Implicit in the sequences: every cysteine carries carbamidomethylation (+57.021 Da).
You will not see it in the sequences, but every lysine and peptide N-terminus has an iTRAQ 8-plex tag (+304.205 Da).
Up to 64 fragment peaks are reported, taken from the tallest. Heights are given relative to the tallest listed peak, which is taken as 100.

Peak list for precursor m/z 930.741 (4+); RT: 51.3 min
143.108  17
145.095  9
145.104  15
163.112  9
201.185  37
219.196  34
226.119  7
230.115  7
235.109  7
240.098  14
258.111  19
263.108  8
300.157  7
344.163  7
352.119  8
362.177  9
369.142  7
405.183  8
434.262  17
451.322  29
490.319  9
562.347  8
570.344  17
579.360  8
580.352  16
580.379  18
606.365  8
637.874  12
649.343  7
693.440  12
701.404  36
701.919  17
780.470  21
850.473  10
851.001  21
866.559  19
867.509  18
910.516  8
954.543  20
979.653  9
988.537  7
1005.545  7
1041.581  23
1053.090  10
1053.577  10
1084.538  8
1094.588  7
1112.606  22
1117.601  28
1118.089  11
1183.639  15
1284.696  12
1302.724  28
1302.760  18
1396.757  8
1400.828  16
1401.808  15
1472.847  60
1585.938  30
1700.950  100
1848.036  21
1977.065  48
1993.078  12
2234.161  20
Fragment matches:
- 451.322: y1
- 580.352: y2
- 693.440: y3
- 780.470: y4
- 867.509: y5
- 954.543: y6
- 1041.581: y7
- 1112.606: y8
- 1183.639: y9
- 1284.696: y10
- 434.262: b1
- 866.559: b2
- 979.653: b3
- 490.319: b3++
- 570.344: b4++
- 1302.724: b5
- 1401.808: b6
- 701.404: b6++
- 1472.847: b7
- 1585.938: b8
- 1700.950: b9
- 1848.036: b10
- 1977.065: b11
- 2234.161: b13
- 1117.601: b13++
- 562.347: y2-H2O
- 850.473: y5-NH3
- 1094.588: y8-H2O
- 230.115: AAS internal
- 240.098: EQ-H2O internal
- 258.111: EQ internal
- 300.157: ALD internal
Interpretation: EKLCYVALDFEQEMATAASSSSLEK
Match confidence: 99%
Modified residues: only the fixed ones
Molecular formula: C141[13C]21H263N38[15N]3O53S2
Monoisotopic mass: 3718.9202 Da
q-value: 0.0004
Precursor neutral mass: 3718.935 Da
Residues whose order the peaks leave open: Q12-E13, M14-A15

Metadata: The sample was sourced from Mus musculus. Sample conditions: material: cultured fibroblast cells; time: 24 h treatment; medium: DMEM with 10% fetal bovine serum; mixed in run: normal NIH-3T3 and Ras-transformed NIH-3T3 cells treated with vehicle (DMSO), geldanamycin, PU-H71 or pochoxime A. For digestion, trypsin was used. Measurements were performed with TripleTOF 5600 as the instrument.